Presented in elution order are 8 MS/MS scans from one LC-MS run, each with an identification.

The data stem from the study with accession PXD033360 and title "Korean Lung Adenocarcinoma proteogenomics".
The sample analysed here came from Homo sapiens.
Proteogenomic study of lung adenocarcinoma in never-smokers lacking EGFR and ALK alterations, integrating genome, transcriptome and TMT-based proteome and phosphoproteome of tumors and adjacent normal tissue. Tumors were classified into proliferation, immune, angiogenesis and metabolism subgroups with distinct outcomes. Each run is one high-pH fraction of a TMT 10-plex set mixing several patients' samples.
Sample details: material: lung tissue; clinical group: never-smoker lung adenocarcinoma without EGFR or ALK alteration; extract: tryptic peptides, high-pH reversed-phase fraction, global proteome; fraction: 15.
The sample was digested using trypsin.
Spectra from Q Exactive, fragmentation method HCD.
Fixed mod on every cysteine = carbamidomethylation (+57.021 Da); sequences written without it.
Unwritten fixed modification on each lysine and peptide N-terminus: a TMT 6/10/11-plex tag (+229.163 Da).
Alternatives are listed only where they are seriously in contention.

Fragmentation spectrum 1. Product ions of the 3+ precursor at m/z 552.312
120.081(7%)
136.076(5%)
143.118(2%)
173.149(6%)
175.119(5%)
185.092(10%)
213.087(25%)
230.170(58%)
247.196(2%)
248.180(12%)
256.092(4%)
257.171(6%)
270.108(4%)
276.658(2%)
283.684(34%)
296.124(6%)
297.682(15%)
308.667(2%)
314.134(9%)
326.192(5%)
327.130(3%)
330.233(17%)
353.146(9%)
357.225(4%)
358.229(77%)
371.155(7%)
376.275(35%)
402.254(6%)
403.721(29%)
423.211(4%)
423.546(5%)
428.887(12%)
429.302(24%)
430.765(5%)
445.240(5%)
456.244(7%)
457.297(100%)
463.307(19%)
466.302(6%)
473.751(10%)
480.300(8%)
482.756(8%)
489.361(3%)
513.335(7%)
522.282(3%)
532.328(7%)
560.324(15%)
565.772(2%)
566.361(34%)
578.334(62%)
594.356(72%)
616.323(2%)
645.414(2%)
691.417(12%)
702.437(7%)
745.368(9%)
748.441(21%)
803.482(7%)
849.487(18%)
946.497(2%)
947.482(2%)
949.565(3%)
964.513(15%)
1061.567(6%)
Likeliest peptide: QVHPDTGIS(+27.99)SK
How sure: very likely, 90%
Not ruled out: nothing close
Modified residues: formylation on S9
Monoisotopic mass: 1653.9092 Da
Share of listed intensity explained: 76%
Order taken from the database: P4-D5
Assignments: b2 457.30 | b1 358.23 | b3 594.36 | y3 578.33 | cleaved tag 230.17 | y1 376.28 | a3 566.36 | b5²⁺ 403.72 | internal-PD 213.09 | a2 429.30 | y5 748.44 | y2 463.31 | y6 849.49 | a1 330.23 | y3-H2O 560.32 | b3²⁺ 297.68 | b7 964.51 | internal-PD-CO 185.09 | b7-H2O²⁺ 473.75 | internal-PDT 314.13 | b7²⁺ 482.76 | internal-PDTG 371.16 | internal-PDT-H2O 296.12 | y8 1061.57 | b6-H2O²⁺ 445.24 | y8-H2O²⁺ 522.28 | b7-NH3 947.48 | b7-H2O 946.50

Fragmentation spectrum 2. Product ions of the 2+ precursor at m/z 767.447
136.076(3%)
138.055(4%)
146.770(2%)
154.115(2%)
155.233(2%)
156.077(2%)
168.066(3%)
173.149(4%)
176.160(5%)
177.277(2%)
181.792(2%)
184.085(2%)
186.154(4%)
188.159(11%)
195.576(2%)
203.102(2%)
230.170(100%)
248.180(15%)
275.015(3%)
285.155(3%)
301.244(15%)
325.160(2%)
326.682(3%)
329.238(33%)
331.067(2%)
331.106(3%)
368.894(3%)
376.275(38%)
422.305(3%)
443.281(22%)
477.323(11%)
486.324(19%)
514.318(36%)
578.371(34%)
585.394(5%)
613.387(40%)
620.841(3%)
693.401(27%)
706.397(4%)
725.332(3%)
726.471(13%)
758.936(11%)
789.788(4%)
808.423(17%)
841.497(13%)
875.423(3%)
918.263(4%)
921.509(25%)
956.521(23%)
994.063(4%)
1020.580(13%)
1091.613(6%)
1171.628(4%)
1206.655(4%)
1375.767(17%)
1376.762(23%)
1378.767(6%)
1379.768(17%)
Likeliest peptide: VNAVIDDTTK
How sure: near certain, 99%
Not ruled out: nothing close
Modified residues: only the fixed ones
Monoisotopic mass: 1532.8816 Da
Share of listed intensity explained: 74%
Order taken from the database: none
Assignments: cleaved tag 230.17 | b4 613.39 | y1 376.28 | b3 514.32 | y3 578.37 | b1 329.24 | y4 693.40 | y6 921.51 | b7 956.52 | b2 443.28 | a3 486.32 | y5 808.42 | a1 301.24 | y7 1020.58 | b6 841.50 | b5 726.47 | parent-NH3²⁺ 758.94 | y2 477.32 | y8 1091.61 | a4 585.39 | internal-NAV 285.16 | internal-TT 203.10

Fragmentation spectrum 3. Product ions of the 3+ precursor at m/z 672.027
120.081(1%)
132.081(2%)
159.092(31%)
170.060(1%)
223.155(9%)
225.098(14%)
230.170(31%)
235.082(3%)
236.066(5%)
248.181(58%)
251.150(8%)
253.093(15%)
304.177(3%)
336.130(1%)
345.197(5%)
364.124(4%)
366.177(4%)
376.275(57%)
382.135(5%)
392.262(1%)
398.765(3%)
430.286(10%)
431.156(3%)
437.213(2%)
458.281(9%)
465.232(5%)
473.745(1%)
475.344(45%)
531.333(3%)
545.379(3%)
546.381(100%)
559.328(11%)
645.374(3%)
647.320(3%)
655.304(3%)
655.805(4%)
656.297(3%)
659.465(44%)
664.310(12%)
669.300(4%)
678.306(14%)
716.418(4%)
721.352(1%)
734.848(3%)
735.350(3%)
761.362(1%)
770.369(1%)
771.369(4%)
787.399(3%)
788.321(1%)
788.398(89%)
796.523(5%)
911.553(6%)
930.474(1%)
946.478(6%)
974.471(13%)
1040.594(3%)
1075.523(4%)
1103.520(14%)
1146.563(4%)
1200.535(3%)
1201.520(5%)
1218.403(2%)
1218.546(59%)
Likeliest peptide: S(+27.99)LTNDWEDHLAVK
How sure: very likely, 90%
Not ruled out: nothing close
Modified residues: formylation on S1
Monoisotopic mass: 2013.0573 Da
Share of listed intensity explained: 83%
Order taken from the database: N4-D5
Assignments: y3 546.38 | b5 788.40 | b8 1218.55 | y1 376.28 | y2 475.34 | y4 659.47 | imm W 159.09 | cleaved tag 230.17 | internal-DH 253.09 | internal-DH-CO 225.10 | b9²⁺ 678.31 | b7 1103.52 | b6 974.47 | b3 559.33 | a2 430.29 | b2 458.28 | internal-HL-CO 223.16 | internal-HL 251.15 | y6 911.55 | a6 946.48 | b1 345.20 | y5 796.52 | internal-EDH 382.14 | b8-NH3 1201.52 | a7 1075.52 | internal-DHL 366.18 | b9-H2O²⁺ 669.30 | b5-NH3 771.37 | internal-EDH-H2O 364.12 | y5²⁺ 398.77 | b8-H2O 1200.54 | a3 531.33 | b10²⁺ 13C 735.35 | internal-DWE 431.16 | y7 1040.59 | b10²⁺ 734.85 | internal-DHLA 437.21 | b11²⁺ 770.37 | b11-H2O²⁺ 761.36

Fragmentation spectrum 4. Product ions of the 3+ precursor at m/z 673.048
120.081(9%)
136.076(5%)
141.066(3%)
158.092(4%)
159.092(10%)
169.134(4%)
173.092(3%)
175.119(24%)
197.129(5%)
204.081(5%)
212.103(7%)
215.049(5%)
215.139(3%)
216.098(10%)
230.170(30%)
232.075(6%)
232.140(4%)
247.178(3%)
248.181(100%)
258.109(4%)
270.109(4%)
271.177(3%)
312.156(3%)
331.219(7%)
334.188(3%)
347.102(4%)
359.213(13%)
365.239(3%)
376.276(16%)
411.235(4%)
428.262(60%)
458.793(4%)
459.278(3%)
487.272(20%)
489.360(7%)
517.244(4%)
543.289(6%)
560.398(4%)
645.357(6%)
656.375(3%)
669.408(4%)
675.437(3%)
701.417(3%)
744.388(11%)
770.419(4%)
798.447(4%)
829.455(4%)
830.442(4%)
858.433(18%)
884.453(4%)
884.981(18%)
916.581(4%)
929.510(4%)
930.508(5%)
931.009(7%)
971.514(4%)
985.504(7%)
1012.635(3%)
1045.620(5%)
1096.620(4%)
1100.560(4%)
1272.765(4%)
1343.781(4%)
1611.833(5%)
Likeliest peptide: EQEELLARLEAEK picked at isotope +1
How sure: very likely, 90%
Not ruled out: nothing close
Modified residues: only the fixed ones
Monoisotopic mass: 2015.1305 Da
Share of listed intensity explained: 23%
Order taken from the database: E3-L5, A7-L9, E10-E12
Assignments: cleaved tag 230.17 | b2 487.27 | b5 858.43 | y1 376.28 | b1 359.21 | a1 331.22 | y7 1045.62 | b6 971.51 | y12²⁺ 829.46 | a5 830.44 | b9²⁺ 656.38 | a2 459.28

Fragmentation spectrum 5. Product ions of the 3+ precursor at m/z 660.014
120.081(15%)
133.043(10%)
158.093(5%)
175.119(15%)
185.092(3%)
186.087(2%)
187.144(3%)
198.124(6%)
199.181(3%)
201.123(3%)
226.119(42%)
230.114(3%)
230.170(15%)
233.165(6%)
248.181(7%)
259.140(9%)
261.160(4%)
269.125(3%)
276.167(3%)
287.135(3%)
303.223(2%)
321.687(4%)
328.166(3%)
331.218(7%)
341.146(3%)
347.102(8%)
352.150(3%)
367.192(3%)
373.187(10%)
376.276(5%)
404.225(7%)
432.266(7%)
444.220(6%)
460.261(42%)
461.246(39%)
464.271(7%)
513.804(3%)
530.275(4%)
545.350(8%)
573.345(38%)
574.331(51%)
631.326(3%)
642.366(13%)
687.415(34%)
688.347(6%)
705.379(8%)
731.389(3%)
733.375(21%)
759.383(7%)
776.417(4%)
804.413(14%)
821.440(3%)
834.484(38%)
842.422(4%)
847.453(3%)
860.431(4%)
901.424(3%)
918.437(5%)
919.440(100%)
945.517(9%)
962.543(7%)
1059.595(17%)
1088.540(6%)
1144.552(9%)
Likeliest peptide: TEICADPQFIIGGATR
How sure: near certain, 99%
Not ruled out: nothing close
Modified residues: only the fixed ones
Monoisotopic mass: 1977.0193 Da
Share of listed intensity explained: 85%
Order taken from the database: G13-A14
Assignments: b6 919.44 | y6 574.33 | internal-PQ 226.12 | b2 460.26 | y5 461.25 | y8 834.48 | b3 573.35 | y7 687.42 | b4 733.38 | y10 1059.60 | y1 175.12 | cleaved tag 230.17 | imm F 120.08 | b5 804.41 | imm C(cam) 133.04 | internal-PQF 373.19 | b8 1144.55 | y9-NH3 945.52 | y2-NH3 259.14 | internal-CAD 347.10 | a3 545.35 | a4 705.38 | b1 331.22 | a2 432.27 | y4 404.23 | y9 962.54 | internal-PQ-CO 198.12 | y5-NH3 444.22 | internal-FI-CO 233.17 | y1-NH3 158.09 | internal-FI 261.16 | a5 776.42 | internal-GGAT 287.14 | internal-DPQ 341.15 | y2 276.17 | internal-GAT 230.11 | b6-H2O 901.42 | a1 303.22 | internal-GGA 186.09

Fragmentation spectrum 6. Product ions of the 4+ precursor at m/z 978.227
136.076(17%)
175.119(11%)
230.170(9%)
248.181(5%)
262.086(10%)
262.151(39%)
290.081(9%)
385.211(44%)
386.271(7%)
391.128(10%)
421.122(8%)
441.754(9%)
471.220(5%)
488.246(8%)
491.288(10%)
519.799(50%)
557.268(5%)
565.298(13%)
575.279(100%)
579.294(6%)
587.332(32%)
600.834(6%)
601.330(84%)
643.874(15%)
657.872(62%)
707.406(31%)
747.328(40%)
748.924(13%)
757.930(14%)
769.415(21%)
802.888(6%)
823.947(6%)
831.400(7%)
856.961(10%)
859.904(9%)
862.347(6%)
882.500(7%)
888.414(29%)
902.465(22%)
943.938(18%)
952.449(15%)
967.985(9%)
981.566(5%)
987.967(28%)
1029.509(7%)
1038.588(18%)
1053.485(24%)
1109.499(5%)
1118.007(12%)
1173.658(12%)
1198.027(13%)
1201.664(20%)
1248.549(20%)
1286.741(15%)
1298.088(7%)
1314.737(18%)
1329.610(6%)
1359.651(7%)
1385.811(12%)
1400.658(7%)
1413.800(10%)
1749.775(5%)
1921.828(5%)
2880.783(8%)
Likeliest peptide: RPNGDIVGYLVTCEMAQGGGPATAFRVDGDSPESR picked at isotope +1
How sure: near certain, 99%
Not ruled out: nothing close
Modified residues: only the fixed ones
Monoisotopic mass: 3907.8784 Da
Share of listed intensity explained: 84%
Order taken from the database: P2-D5, P21-V27, G29-D30, P32-E33
Assignments: y5 575.28 | b9²⁺ 601.33 | b10²⁺ 657.87 | b8²⁺ 519.80 | b5²⁺ 385.21 | y7 747.33 | y2 262.15 | b11²⁺ 707.41 | y18²⁺ 888.41 | y20²⁺ 987.97 | y21²⁺ 1053.49 | b14²⁺ 902.47 | b5 769.42 | y24²⁺ 1248.55 | b8 1038.59 | y19-NH3²⁺ 943.94 | b10 1314.74 | imm Y 136.08 | a10 1286.74 | y19²⁺ 952.45 | b12²⁺ 757.93 | y23²⁺ 1198.03 | b12-H2O²⁺ 748.92 | a11 1385.81 | y22²⁺ 1118.01 | y1 175.12 | internal-TC 262.09 | b7²⁺ 491.29 | internal-TCE 391.13 | b11 1413.80 | y17²⁺ 859.90 | cleaved tag 230.17 | b6²⁺ 441.75 | internal-CE 290.08 | b15²⁺ 967.99 | internal-CEM 421.12 | y4 488.25 | y16²⁺ 831.40 | y25²⁺ 1298.09 | b1 386.27 | b6 882.50 | y15²⁺ 802.89 | y8 862.35 | y5-H2O 557.27 | b7 981.57 | y22-NH3²⁺ 1109.50 | y4-NH3 471.22

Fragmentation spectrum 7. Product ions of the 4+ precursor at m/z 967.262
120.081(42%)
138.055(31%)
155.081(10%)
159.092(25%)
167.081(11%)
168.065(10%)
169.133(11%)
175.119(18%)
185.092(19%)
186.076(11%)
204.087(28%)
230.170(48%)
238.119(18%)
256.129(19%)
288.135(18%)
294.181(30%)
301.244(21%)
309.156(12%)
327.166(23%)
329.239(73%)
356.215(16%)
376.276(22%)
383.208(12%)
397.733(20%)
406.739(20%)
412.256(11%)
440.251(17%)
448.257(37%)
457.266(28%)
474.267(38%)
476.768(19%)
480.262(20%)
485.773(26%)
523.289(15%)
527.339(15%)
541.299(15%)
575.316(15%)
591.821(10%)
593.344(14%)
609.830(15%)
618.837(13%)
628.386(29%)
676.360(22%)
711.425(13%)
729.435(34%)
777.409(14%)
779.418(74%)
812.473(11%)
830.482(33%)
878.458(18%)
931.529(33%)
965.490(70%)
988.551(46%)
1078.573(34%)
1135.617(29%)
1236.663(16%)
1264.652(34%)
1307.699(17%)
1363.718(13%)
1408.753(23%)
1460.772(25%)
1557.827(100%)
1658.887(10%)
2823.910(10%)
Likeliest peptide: VPTTTTTGFTATPSSSPGTALTPPVWISTTTTPTTR picked at isotope +2
How sure: near certain, 99%
Not ruled out: nothing close
Modified residues: only the fixed ones
Monoisotopic mass: 3863.0043 Da
Share of listed intensity explained: 76%
Order taken from the database: P2-T3, P13-L21, P33-T35
Assignments: y14 1557.83 | y14²⁺ 779.42 | b1 329.24 | y9 965.49 | cleaved tag 230.17 | b8 988.55 | imm F 120.08 | y4 474.27 | y11 1264.65 | b5 729.44 | y10 1078.57 | b6 830.48 | b7 931.53 | internal-PPV 294.18 | b4 628.39 | b9 1135.62 | y13 1460.77 | imm W 159.09 | internal-PGTA 327.17 | b12 1408.75 | y6 676.36 | a1 301.24 | internal-PPVW 480.26 | internal-PGT 256.13 | internal-PS 185.09 | y8 878.46 | internal-PGT-H2O 238.12 | y1 175.12 | b11 1307.70 | internal-PGTAL 440.25 | b10 1236.66 | b3 527.34 | y5 575.32 | internal-PGTALT 541.30 | y7 777.41 | internal-PPVWI 593.34 | b5-H2O 711.43 | y12 1363.72 | internal-PVW 383.21 | b6-H2O 812.47 | internal-PS-H2O 167.08 | internal-PG 155.08 | y15 1658.89

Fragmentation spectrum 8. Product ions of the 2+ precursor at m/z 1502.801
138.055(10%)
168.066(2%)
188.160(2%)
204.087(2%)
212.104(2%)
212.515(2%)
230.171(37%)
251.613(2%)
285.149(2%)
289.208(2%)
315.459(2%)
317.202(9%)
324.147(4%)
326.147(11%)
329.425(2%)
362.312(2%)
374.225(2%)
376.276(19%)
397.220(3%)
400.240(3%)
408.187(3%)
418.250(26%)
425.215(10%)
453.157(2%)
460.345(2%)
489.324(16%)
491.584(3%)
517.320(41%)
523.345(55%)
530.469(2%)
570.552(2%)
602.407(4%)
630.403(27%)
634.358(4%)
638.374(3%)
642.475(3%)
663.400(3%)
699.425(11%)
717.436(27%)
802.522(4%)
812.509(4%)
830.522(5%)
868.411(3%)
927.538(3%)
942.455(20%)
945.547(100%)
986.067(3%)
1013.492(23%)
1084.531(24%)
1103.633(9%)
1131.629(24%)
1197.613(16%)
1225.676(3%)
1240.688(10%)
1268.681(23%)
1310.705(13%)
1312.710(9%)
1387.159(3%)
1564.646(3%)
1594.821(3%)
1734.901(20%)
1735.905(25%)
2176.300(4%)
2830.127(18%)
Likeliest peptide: STVLSLDWHPNNVLLAAGSCDFK picked at isotope +2
How sure: very likely, 95%
Not ruled out: nothing close
Modified residues: only the fixed ones
Monoisotopic mass: 3001.5737 Da
Share of listed intensity explained: 86%
Order taken from the database: P10-V13, G18-C20
Assignments: b7 945.55 | y2 523.35 | b3 517.32 | cleaved tag 230.17 | b5 717.44 | b4 630.40 | b2 418.25 | y14 13C 1735.91 | y8 1084.53 | b8 1131.63 | b9 1268.68 | y7 1013.49 | y6 942.46 | y14 1734.90 | y1 376.28 | y9 1197.61 | a3 489.32 | y10 1310.71 | b5-H2O 699.43 | internal-PNN 326.15 | a9 1240.69 | internal-PNNV 425.22 | a8 1103.63 | b1 317.20 | b6 830.52 | b6-H2O 812.51 | a6 802.52 | a4 602.41 | internal-WH 324.15 | b7-H2O 927.54 | y3 638.37 | b2-H2O 400.24 | y5-NH3 868.41 | internal-PN 212.10 | a1 289.21